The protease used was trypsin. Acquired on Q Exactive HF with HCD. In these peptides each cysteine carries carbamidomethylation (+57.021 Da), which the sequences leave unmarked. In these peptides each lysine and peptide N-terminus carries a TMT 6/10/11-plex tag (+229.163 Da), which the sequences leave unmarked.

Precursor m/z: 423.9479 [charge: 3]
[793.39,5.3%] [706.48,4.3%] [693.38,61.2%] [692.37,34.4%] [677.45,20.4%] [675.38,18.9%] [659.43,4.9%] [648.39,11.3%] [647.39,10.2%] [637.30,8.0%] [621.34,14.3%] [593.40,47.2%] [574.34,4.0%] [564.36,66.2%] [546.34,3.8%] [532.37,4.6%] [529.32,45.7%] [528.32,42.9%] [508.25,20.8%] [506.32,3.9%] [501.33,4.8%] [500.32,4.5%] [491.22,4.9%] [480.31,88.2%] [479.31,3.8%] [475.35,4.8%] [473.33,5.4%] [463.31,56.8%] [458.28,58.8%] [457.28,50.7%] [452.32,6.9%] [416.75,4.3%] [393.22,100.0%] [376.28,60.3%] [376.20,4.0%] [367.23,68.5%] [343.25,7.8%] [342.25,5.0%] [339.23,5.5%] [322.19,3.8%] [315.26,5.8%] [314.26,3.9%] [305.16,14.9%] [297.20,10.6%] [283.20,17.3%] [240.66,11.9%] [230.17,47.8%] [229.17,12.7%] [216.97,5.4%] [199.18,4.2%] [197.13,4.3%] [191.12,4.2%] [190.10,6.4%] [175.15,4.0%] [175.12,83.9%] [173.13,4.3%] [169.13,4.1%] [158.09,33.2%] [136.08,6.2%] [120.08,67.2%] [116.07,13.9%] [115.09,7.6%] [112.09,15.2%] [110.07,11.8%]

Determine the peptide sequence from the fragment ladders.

For the precursor at m/z 423.9479 in charge state 3+, the neutral mass is 1268.822 Da.

y series from the C-terminal end, starting value H2O + H+ (19.018):
y1 376.28: +357.26 = K(+229.16)
y2 463.31: +87.03 = S
y3 564.36: +101.05 = T
y4 677.45: +113.09 = L/I
Delta (MH+ - last y): 592.38 = an open gap

In the b series, reading runs from the N-terminus and begins at a proton (1.007):
b1 367.23: +366.22 = H with the terminal +229.16
b2 480.31: +113.08 = L/I
b3 593.40: +113.09 = L/I
b4 706.48: +113.08 = L/I
Subtract the last b ion from the whole peptide (MH+, less water): 545.34 = an open gap

Peptide: HLLLTSK | calculated mass: 1268.822 Da. Telling L from I takes more than these masses.

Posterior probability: 99%
Ions assigned: b2 480.31, b1 367.23, y3 564.36, y1 376.28, y2 463.31, cleaved tag 230.17, b3 593.40, y4 677.45, b2^2 240.66, immonium H 110.07, b3^2 297.20, a2 452.32, a1 339.23, y4-H2O 659.43, b4 706.48, y3-H2O 546.34